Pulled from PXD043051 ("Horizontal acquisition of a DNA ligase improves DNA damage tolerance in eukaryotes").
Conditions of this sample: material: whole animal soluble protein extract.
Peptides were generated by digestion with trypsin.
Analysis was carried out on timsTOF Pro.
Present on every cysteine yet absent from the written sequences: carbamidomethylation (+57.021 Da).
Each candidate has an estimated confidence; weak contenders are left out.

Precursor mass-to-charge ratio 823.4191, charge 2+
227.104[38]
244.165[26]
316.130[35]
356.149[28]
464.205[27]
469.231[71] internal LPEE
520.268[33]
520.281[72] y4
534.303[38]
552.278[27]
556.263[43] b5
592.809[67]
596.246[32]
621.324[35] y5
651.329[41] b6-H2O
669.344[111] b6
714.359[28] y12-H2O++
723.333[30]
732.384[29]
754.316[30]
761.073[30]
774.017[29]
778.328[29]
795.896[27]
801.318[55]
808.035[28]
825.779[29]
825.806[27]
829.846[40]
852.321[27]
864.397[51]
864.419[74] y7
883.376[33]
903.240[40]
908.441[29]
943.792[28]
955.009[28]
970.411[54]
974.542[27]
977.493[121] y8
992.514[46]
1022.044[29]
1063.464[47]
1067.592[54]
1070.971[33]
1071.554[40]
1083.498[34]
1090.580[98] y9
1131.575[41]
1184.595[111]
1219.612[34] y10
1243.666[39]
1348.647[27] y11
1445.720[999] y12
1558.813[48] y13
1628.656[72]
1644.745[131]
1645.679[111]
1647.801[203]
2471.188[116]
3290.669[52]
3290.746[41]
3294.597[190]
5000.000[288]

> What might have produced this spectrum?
{"SLPEELINETPEFK": "99%"}